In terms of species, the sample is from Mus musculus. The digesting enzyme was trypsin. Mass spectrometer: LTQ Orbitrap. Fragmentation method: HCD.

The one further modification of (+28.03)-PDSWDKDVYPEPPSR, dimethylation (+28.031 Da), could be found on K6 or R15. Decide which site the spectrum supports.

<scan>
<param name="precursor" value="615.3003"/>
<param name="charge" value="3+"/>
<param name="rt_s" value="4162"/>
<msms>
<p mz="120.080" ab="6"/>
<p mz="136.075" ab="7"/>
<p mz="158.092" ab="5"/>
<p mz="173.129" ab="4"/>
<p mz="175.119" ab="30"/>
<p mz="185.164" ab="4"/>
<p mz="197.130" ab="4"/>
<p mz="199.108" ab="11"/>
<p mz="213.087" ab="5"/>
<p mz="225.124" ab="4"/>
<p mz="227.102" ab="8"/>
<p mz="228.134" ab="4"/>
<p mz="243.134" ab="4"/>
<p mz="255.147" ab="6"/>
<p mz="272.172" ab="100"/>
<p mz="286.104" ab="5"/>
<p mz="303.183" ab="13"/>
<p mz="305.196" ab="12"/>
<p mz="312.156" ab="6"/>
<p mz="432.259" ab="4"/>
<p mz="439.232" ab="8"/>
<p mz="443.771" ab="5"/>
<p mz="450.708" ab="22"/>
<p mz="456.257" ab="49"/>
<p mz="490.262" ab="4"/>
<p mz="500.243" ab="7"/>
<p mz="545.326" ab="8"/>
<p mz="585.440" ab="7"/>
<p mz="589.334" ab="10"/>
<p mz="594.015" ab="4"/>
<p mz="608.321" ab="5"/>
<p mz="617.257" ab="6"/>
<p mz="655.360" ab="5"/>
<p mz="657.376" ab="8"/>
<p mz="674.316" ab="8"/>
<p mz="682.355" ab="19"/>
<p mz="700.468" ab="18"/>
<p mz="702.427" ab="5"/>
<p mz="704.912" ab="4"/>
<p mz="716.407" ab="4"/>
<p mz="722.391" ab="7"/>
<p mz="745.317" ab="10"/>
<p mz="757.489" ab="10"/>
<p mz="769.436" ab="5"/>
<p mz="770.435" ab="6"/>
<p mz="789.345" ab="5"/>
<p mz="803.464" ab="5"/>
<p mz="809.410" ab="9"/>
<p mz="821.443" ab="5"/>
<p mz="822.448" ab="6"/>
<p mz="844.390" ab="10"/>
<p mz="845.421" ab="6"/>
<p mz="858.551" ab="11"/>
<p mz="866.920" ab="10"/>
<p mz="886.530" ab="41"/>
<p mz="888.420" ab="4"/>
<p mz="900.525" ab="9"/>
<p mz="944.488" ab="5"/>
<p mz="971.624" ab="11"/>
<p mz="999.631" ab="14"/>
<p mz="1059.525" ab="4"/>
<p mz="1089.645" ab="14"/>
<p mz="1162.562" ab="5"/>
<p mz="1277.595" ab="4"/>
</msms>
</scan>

y1 at 175.119, b7^2+ at 450.708 and y4 at 456.257 can be explained by K6 but not by R15. The modification sits at K6, so the peptide is (+28.03)-PDSWDK(+28.03)DVYPEPPSR.

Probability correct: 90%
Matched peaks:
| m/z | ion |
|---|---|
| 136.08 | imm Y |
| 158.09 | y1-NH3 |
| 175.12 | y1 |
| 439.23 | y4-NH3 |
| 450.71 | b7^2+ |
| 456.26 | y4 |
| 500.24 | b8^2+ |
| 608.32 | y10^2+ |
| 682.36 | y6 |
| 845.42 | y7 |
| 944.49 | y8 |
| 1059.53 | y9 |
| 1162.56 | b9 |